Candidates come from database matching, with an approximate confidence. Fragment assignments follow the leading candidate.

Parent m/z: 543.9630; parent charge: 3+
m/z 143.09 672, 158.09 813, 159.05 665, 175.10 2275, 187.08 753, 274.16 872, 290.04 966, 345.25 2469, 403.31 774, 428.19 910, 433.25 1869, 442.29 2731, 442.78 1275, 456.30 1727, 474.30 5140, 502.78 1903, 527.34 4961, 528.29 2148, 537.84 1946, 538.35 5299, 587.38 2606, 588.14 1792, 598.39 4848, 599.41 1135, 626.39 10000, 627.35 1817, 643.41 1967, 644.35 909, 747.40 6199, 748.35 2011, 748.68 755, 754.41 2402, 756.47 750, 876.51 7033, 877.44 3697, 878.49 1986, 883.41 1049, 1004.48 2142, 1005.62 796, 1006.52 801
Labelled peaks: 158.09 (y1-17), 175.10 (y1), 274.16 (y2), 345.25 (y3), 433.25 (b8-18(2+)), 442.29 (b8(2+)), 456.30 (b4), 474.30 (y4), 502.78 (y8(2+)), 527.34 (b5), 528.29 (b5 M+1), 538.35 (p-18(3+)), 587.38 (y5), 598.39 (a6), 626.39 (b6), 627.35 (b6 M+1), 643.41 (b11(2+) or y11-18(2+)), 747.40 (y6), 748.35 (y6 M+1), 754.41 (b7), 876.51 (y7), 877.44 (y7 M+1), 883.41 (b8), 1004.48 (y8), 1005.62 (y8 M+1)
Peptide matches:
1) RLGEAVKEC(+57.02)LEAVR (99%)
Formula: C68H120N22O22S
Calculated monoisotopic mass: 1628.8668 Da
Error: +0.2 ppm
Matched intensity: 83%
Backbone bonds with an ion: 10 of 13
Observed mass: 1628.867 Da
Stretches of unproven order: R1-E4

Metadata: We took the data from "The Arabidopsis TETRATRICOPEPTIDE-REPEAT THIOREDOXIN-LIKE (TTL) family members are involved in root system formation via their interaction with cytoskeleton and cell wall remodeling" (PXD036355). Taxonomy: Arabidopsis thaliana. Sample details: material: seedlings (2-week-old); extract: anti-GFP immunoprecipitate. The digestion used trypsin. The mass spectrometer used for acquisition was Orbitrap Fusion. Expect fragment mass errors of up to 0.5 m/z.